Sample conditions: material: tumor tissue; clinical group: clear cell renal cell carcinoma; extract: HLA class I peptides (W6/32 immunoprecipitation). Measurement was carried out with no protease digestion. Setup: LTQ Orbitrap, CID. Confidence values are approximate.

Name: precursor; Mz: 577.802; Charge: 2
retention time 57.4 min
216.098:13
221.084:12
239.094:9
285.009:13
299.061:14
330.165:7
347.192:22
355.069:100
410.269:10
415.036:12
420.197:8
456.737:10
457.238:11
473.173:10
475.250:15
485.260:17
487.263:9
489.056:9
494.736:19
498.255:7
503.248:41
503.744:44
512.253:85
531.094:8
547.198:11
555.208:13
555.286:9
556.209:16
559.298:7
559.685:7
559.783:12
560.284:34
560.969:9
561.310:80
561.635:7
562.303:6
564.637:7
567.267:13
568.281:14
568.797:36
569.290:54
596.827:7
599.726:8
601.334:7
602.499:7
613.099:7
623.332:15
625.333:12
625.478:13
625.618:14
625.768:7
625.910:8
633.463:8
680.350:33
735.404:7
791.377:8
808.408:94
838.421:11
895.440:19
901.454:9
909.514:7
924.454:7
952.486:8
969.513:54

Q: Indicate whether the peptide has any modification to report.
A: No, there is none to report.

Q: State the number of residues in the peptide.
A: Residues: 10.

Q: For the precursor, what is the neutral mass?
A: A neutral mass of 1153.589 Da follows from (m/z − 1.00728) × 2.

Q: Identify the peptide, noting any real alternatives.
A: GQPHFLQSQL
Probability correct: 99%

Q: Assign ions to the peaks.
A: 216.10 (internal QS) | 330.17 (y3-NH3) | 347.19 (y3) | 420.20 (b4) | 457.24 (y4-H2O) | 475.25 (y4) | 485.26 (y8²⁺) | 503.25 (b9-H2O²⁺) | 503.74 (b9-NH3²⁺) | 512.25 (b9²⁺) | 567.27 (b5) | 568.80 (precursor-H2O²⁺) | 569.29 (precursor-NH3²⁺) | 623.33 (internal PHFLQ) | 680.35 (b6) | 735.40 (y6) | 791.38 (b7-NH3) | 808.41 (b7) | 895.44 (b8) | 952.49 (y8-NH3) | 969.51 (y8)

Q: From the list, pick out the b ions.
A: b4, b5, b6, b7, b8 and b9.

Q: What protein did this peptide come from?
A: Chondroitin sulfate proteoglycan 4 (CSPG4, Q6UVK1), residues 1770 to 1779.

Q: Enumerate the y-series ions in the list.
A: y3, y4, y6 and y8.

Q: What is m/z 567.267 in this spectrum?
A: m/z 567.267 is labelled b5, which refers to the first 5 residues (GQPHF), charge 1+.